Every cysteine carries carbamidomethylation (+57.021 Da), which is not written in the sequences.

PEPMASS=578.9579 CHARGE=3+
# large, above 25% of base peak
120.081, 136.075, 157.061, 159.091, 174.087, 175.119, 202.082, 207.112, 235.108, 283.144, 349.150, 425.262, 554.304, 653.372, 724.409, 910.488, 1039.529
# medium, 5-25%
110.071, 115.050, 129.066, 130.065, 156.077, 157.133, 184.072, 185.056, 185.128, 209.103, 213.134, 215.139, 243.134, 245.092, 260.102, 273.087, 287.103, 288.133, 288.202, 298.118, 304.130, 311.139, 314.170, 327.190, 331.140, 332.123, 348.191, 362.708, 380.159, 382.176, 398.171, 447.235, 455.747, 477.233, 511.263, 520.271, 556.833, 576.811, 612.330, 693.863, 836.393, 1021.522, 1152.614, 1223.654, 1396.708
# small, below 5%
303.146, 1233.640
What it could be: {"NSFYALEWAVEHLR": "very high, 99%"}
Modified residues: none | Formula: C81H115N21O22 | Calculated monoisotopic mass: 1733.8526 Da | Explained intensity: 88% | Bond coverage: 12 of 13 | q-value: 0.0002
Fragment matches: 175.119 y1, 288.202 y2, 425.262 y3, 213.134 y3^2+, 554.304 y4, 653.372 y5, 327.190 y5^2+, 724.409 y6, 362.708 y6^2+, 910.488 y7, 455.747 y7^2+, 1039.529 y8, 520.271 y8^2+, 1152.614 y9, 576.811 y9^2+, 1223.654 y10, 612.330 y10^2+, 693.863 y11^2+, 202.082 b2, 349.150 b3, 447.235 y7-NH3^2+, 1021.522 y8-H2O, 511.263 y8-H2O^2+, 184.072 b2-H2O, 185.056 b2-NH3, 331.140 b3-H2O, 332.123 b3-NH3, 174.087 a2, 157.133 AL-CO internal, 185.128 AL internal, 207.112 SF-CO internal, 215.139 LE-CO internal, 235.108 SF internal, 243.134 LE internal, 283.144 FY-CO internal, 311.139 FY internal, 314.170 ALE internal, 348.191 YAL internal, 380.159 SFY-H2O internal, 382.176 FYA internal, 398.171 SFY internal, 477.233 YALE internal, 110.071 imm H, 120.081 imm F, 136.075 imm Y, 159.091 imm W

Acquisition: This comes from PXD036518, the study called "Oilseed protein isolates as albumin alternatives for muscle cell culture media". Sample details: organism: Brassica napus; material: rapeseed protein isolate; extract: alkaline extraction, acid precipitation, soluble at pH 7.2, ultrafiltration 3 kDa. Digestion enzyme: trypsin. Run on Orbitrap Exploris 480, fragmented with HCD.